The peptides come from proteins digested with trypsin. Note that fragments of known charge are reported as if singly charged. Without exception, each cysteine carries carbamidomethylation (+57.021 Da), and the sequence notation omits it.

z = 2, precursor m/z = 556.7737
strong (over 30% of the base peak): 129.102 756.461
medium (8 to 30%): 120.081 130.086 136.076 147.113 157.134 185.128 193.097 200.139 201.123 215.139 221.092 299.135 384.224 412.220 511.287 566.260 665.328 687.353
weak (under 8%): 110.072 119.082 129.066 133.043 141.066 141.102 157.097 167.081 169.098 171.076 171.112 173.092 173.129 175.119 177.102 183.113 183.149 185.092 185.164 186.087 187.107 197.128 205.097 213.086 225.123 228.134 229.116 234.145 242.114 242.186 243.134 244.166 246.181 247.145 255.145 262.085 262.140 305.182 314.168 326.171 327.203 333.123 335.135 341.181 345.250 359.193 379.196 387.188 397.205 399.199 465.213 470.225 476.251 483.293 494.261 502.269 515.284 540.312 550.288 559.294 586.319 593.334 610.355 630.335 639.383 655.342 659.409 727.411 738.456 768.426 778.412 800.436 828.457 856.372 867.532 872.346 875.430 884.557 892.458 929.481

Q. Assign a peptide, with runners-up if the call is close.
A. GYNLVTCASK
Reliability: 99%

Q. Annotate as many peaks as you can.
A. y1-18 = 129.102; y1-17 = 130.086; immonium C(cam) = 133.043; immonium Y = 136.076; y1 = 147.113; a2 = 193.097; b2 = 221.092; y2 = 234.145; y3 = 305.182; int NLV = 327.203; int TCA = 333.123; b3 = 335.135; y4 = 465.213; y5 = 566.260; y6 = 665.328; y7 = 778.412; y8-17 = 875.430; y8 = 892.458

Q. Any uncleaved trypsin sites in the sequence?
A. Count: 0.

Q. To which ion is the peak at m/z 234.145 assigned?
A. The peak at m/z 234.145 is assigned to y2, which represents the last 2 residues (SK), charge 1+.

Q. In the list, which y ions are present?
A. y1, y2, y3, y4, y5, y6, y7 and y8.

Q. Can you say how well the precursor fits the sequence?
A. -0.3 ppm, based on a calculated m/z of 556.7739.